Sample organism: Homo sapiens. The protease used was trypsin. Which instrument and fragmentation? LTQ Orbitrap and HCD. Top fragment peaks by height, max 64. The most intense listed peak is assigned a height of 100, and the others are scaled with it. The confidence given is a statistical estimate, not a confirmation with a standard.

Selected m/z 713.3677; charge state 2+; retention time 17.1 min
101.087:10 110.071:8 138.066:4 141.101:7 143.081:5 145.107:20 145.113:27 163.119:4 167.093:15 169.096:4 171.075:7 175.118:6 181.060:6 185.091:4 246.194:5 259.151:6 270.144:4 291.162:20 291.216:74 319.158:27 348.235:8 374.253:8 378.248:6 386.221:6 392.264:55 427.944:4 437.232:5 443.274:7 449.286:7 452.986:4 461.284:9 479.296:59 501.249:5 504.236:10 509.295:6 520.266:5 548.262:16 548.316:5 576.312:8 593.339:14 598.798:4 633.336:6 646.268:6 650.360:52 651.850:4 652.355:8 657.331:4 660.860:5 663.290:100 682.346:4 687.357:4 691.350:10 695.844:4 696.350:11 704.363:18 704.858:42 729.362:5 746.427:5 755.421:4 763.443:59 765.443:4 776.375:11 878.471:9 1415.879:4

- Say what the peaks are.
  291.216 y1+ +K[+144.1021], 392.264 y2+ +T, 479.296 y3+ +S, 593.339 y4+ +N, 650.360 y5+ +G, 763.443 y6+ +L, 878.471 y7+ +D, 319.158 b1+ +[+144.1021]-C[+71.0371], 548.262 b3+ +TQ, 663.290 b4+ +D, 776.375 b5+ +L, 374.253 y2-H2O+, 461.284 y3-H2O+, 576.312 y4-NH3+, 633.336 y5-NH3+, 646.268 b4-NH3+, 291.162 a1+, 520.266 a3+, 704.363 precursor-H2O++, 704.858 precursor-NH3++

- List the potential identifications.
  [+144.1021]-C[+71.0371]TQDLGNSTK[+144.1021] - 90%

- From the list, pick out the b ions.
  b1, b3, b4 and b5.